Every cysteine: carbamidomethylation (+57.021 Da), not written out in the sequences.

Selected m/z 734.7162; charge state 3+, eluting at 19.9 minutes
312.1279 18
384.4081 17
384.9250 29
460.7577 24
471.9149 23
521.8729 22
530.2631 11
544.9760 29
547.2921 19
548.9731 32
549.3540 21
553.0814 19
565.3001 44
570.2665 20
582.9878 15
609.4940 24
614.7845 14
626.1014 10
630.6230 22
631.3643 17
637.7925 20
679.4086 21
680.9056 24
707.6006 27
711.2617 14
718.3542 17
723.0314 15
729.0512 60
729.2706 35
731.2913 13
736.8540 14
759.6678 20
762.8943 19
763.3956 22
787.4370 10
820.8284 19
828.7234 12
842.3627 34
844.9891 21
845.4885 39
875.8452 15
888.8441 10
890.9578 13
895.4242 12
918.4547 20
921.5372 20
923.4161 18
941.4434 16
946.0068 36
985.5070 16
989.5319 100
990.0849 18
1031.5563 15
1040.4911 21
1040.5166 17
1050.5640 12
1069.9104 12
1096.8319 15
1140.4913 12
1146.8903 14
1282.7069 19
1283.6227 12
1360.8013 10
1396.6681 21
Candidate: SHSSDSQIVVIENKIPFSSK
Chance of being right: 0.99
PTMs: none
Monoisotopic mass: 2201.1328 Da
Precursor error: -2.7 ppm
Matched intensity: 46%
Order not shown by the fragments: S1-H2, S4-D5, S6-Q7, I11-E12, P16-K20
Peaks accounted for:
mz,ion
989.5319,y18^2
729.0512,parent-NH3^3
565.3001,y5
845.4885,y15^2 M+1
946.0068,y17^2
729.2706,b7
842.3627,b8
460.7577,y8^2
680.9056,y12^2
763.3956,b14^2 M+1
1396.6681,b13
1040.4911,b10
844.9891,y15^2
547.2921,y5-H2O
762.8943,b14^2
312.1279,b3
923.4161,b9-H2O
631.3643,y11^2
941.4434,b9
1031.5563,y9-H2O
711.2617,b7-H2O
1360.8013,y12

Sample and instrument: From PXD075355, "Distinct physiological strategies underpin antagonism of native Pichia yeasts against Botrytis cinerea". Organisms in this study: Pichia kudriavzevii and Pichia kluyveri. The study examines the physiological strategies by which native Pichia yeasts antagonise the grey mould fungus Botrytis cinerea. Proteomes of Pichia kluyveri and Pichia kudriavzevii grown in mono-culture were profiled by label-free proteomics; only one run per species is deposited here. Recorded for this sample: material: cells from culture; treatment: mono-culture. Proteolysis was carried out with trypsin. The measurements were made on timsTOF Pro.